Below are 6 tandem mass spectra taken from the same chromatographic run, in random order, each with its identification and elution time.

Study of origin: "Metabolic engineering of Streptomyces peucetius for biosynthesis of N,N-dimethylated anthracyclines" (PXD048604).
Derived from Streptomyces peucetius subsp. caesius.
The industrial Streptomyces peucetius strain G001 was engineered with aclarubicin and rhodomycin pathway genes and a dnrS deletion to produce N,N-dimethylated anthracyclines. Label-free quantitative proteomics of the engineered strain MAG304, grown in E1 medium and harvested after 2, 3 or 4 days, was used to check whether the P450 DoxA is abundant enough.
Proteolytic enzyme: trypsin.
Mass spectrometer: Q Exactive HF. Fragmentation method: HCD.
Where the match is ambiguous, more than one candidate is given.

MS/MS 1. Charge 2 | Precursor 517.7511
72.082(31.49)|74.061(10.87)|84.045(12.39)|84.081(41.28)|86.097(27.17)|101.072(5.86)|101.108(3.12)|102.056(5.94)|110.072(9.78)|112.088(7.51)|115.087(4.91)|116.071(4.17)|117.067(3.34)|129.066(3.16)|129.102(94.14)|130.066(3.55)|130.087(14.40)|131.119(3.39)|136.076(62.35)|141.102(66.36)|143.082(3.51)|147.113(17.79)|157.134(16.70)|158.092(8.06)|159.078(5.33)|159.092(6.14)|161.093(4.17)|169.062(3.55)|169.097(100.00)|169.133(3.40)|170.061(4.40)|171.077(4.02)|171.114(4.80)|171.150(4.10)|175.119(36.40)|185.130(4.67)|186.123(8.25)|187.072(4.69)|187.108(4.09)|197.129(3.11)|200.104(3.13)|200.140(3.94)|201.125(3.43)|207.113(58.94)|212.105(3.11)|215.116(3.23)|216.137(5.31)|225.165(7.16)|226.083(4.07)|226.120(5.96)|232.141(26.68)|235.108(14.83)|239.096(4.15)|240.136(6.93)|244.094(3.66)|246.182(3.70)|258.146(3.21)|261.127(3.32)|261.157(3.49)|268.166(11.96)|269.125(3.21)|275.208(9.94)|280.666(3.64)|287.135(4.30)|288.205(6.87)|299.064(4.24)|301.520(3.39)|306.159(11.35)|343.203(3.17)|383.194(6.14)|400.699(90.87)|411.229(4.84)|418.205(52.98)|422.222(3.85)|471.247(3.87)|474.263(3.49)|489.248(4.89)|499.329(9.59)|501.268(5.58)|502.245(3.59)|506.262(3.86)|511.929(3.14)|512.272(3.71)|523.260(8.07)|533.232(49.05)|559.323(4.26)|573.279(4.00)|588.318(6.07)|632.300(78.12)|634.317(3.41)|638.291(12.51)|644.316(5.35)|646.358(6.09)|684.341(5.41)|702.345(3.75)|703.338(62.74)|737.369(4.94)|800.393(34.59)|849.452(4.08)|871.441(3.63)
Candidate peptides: {"YAPAVDGEGR": 0.99}
Fragment ions:
ion	m/z
internal AP	169.10
y(8)²⁺	400.70
y(6)	632.30
internal AP-CO	141.10
y(7)	703.34
immonium Y	136.08
a(2)	207.11
y(4)	418.21
y(5)	533.23
y(1)	175.12
y(8)	800.39
immonium V	72.08
y(2)	232.14
b(2)	235.11
immonium E-H2O	84.05
internal PAV	268.17
y(1)-NH3	158.09
immonium R-NH3	112.09
internal APA	240.14
internal PAVD	383.19
immonium E	102.06
internal GE-CO	159.08
internal AV	171.11
internal GE	187.07
internal GEG-H2O	226.08
internal GEG	244.09
internal GE-H2O	169.06
y(2)-NH3	215.12
Probable co-eluting peptide: KLC(cam)SVAGSTSAQNVK (3+), giving y(1) 147.11, y(2) 246.18, b(4) 489.25, y(5) 559.32, b(5) 588.32, y(6) 646.36
RT: 21.6 min

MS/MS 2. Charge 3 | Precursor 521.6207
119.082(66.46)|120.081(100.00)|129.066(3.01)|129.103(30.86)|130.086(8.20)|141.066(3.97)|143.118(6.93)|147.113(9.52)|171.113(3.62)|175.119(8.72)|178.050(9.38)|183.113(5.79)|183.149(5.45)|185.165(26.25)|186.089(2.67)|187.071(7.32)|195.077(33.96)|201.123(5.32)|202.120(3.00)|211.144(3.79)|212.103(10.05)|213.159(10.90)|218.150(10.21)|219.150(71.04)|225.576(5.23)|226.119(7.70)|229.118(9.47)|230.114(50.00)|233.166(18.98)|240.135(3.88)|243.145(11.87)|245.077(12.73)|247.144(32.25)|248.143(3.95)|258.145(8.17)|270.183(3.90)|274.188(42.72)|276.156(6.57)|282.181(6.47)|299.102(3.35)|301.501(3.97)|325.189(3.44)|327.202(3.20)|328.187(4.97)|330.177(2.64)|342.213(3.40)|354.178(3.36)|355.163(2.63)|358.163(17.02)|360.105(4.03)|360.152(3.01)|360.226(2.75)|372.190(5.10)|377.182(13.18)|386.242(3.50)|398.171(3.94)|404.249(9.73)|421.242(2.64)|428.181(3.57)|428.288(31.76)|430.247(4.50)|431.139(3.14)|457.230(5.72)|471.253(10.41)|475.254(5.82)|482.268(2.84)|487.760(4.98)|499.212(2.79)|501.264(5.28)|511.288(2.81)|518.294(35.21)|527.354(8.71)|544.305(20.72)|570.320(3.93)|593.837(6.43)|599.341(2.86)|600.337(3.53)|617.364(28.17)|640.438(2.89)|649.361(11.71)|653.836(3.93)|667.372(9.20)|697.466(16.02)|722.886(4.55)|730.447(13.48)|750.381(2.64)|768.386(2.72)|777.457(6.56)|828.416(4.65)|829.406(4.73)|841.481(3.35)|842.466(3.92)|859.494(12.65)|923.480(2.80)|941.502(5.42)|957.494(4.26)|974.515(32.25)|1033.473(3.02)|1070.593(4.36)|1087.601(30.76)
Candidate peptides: {"TQFVLDELVNKEK": 0.99}
Fragment ions:
ion	m/z
immonium F	120.08
b(2)	230.11
y(4)	518.29
y(8)	974.52
y(1)-H2O	129.10
y(9)	1087.60
y(5)	617.36
y(9)²⁺	544.31
internal LDE	358.16
y(6)	730.45
b(3)	377.18
y(7)	859.49
internal VNKE	471.25
b(2)-H2O	212.10
y(3)	404.25
y(1)	147.11
y(11)²⁺	667.37
y(1)-NH3	130.09
y(2)-H2O	258.15
y(2)	276.16
y(10)²⁺	593.84
internal FVLD	475.25
internal VLDE	457.23
y(4)-NH3	501.26
internal NKE	372.19
y(8)²⁺	487.76
internal VLD	328.19
y(12)-NH3²⁺	722.89
y(7)²⁺	430.25
y(8)-NH3	957.49
y(7)-NH3	842.47
y(5)-NH3	600.34
y(3)-H2O	386.24
internal VNK	342.21
internal NKE-H2O	354.18
y(7)-H2O	841.48
internal LVN	327.20
b(3)-NH3	360.15
a(2)	202.12
internal FVL	360.23
y(7)-H2O²⁺	421.24
RT: 48.7 min

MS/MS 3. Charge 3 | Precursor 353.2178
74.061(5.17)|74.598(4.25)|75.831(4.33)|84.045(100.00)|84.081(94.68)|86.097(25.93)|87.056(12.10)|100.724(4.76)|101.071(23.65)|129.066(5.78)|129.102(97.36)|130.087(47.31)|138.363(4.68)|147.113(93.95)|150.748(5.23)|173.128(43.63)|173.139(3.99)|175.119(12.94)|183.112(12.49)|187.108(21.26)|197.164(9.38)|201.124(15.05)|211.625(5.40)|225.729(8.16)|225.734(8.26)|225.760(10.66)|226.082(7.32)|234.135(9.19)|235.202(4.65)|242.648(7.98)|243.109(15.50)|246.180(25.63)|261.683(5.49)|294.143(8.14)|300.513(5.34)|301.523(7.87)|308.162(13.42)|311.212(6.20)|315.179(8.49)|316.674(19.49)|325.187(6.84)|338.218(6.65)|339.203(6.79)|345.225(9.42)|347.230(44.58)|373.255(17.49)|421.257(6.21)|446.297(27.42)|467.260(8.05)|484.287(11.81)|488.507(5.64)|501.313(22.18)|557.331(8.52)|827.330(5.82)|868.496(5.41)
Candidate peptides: {"KINQQVTVK": 0.99}
Fragment ions:
ion	m/z
immonium Q-NH3	84.05
y(1)-H2O	129.10
immonium K-NH3	84.08
y(1)	147.11
y(1)-NH3	130.09
y(3)	347.23
y(4)	446.30
immonium L/I	86.10
y(2)	246.18
immonium Q	101.07
immonium N	87.06
b(4)	484.29
b(4)-NH3²⁺	234.14
y(5)-NH3	557.33
b(4)-NH3	467.26
b(4)²⁺	242.65
b(3)-NH3	339.20
b(3)-H2O	338.22
y(1)²⁺	74.06
RT: 19.1 min

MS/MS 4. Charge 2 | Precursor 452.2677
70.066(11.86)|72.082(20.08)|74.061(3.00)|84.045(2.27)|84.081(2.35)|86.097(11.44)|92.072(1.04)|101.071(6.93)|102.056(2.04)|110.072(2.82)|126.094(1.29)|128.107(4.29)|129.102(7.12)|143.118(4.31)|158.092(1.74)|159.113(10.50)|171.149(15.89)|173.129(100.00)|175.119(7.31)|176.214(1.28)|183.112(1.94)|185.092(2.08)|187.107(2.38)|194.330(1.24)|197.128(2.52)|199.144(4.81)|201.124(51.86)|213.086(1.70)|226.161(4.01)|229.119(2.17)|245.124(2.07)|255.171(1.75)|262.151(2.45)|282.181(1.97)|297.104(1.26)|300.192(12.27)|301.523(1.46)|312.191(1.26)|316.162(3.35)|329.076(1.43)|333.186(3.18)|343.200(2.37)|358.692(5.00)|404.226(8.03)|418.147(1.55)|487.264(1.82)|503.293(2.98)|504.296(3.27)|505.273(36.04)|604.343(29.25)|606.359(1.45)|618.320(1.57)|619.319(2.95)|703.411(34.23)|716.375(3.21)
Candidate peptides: {"TVVVTAASR": 0.99}
Fragment ions:
ion	m/z
a(2)	173.13
b(2)	201.12
y(5)	505.27
y(7)	703.41
y(6)	604.34
immonium V	72.08
internal VV-CO	171.15
b(3)	300.19
y(4)	404.23
y(1)	175.12
internal VV	199.14
y(3)-NH3	316.16
y(3)	333.19
a(1)	74.06
y(2)	262.15
y(7)-H2O²⁺	343.20
y(2)-NH3	245.12
b(3)-H2O	282.18
b(2)-H2O	183.11
y(5)-H2O	487.26
y(1)-NH3	158.09
RT: 22.6 min

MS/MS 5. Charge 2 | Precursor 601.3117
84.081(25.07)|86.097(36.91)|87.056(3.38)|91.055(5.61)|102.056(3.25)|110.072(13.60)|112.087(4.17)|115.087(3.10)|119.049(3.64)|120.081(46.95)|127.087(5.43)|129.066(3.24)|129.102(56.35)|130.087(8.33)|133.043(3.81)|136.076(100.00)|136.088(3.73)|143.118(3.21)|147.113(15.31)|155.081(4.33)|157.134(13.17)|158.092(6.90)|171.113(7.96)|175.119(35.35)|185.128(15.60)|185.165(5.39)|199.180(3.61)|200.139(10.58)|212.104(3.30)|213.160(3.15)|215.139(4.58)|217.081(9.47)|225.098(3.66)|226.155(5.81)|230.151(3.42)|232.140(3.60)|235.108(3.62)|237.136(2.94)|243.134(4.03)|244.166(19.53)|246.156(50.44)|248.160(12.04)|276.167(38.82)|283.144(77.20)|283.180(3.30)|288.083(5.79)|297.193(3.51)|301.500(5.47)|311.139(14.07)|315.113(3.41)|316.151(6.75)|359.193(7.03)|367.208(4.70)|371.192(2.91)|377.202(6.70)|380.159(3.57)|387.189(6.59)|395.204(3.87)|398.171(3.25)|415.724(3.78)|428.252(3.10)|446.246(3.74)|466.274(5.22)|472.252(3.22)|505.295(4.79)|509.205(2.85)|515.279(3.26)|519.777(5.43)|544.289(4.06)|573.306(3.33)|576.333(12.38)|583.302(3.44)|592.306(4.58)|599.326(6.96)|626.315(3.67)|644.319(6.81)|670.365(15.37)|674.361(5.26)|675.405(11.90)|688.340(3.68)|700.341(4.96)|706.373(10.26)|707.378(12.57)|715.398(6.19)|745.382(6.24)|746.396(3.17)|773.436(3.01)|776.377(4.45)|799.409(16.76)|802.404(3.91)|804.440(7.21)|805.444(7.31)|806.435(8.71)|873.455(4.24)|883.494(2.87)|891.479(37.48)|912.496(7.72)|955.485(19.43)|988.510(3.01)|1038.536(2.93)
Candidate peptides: {"YFSEVAKETK": 0.99}
Fragment ions:
ion	m/z
immonium Y	136.08
a(2)	283.14
y(1)-H2O	129.10
immonium F	120.08
y(8)	891.48
immonium K-NH3	84.08
y(1)	147.11
b(2)	311.14
y(5)	576.33
y(2)	248.16
y(6)	675.41
y(1)-NH3	130.09
y(7) 13C	805.44
y(7)	804.44
y(3)-H2O	359.19
internal SEV	316.15
y(3)	377.20
internal SEVA	387.19
y(9)²⁺	519.78
y(4)	505.30
precursor-H2O²⁺	592.31
y(8)²⁺	446.25
b(3)-H2O	380.16
y(2)-H2O	230.15
immonium E	102.06
b(3)	398.17
internal EVAK	428.25
y(9)	1038.54
b(4)-H2O	509.21
RT: 24.4 min

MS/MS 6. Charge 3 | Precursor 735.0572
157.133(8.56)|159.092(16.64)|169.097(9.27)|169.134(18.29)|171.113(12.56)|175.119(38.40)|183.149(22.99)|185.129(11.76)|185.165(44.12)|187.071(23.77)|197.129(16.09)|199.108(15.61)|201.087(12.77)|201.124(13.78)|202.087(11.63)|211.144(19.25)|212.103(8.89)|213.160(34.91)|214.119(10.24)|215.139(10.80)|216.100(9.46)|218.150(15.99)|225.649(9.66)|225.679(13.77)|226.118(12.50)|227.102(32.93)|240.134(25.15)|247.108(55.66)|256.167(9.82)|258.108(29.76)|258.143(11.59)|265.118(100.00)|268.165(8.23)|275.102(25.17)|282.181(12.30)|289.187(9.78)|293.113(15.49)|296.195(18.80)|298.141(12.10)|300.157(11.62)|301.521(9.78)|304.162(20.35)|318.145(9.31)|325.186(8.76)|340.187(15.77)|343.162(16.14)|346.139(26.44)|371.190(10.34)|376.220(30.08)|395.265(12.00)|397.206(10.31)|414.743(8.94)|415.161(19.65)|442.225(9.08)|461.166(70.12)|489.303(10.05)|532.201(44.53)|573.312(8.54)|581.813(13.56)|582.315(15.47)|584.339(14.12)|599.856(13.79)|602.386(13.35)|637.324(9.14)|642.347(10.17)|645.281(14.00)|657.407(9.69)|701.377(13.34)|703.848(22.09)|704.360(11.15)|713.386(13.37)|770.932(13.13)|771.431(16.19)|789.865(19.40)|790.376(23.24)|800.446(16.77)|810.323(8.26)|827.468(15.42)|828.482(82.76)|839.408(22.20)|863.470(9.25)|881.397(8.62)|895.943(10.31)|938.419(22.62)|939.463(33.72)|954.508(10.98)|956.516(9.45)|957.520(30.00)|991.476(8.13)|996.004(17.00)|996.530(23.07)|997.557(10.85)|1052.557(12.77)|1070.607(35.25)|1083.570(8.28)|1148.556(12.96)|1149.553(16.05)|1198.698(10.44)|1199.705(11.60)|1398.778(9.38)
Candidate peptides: {"EYADALAAAEKLEPELLSAAK": 0.99}
Fragment ions:
ion	m/z
a(2)	265.12
y(8)	828.48
b(4)-H2O	461.17
b(5)-H2O	532.20
y(10)	1070.61
y(4)	376.22
y(9)	957.52
internal ADA	258.11
b(3)-H2O	346.14
b(2)-H2O	275.10
y(15)²⁺ 13C	771.43
internal AAAE	343.16
y(2)	218.15
internal LEP	340.19
b(2)	293.11
y(16)²⁺	827.47
b(6)-H2O	645.28
y(11)²⁺	599.86
y(2)-NH3	201.12
y(6)	602.39
y(15)²⁺	770.93
internal DAL	300.16
y(11) 13C	1199.71
y(11)	1198.70
internal ADAL	371.19
internal AAA	214.12
y(5)	489.30
internal ALA	256.17
y(3)	289.19
y(13)	1398.78
y(8)²⁺	414.74
RT: 64.0 min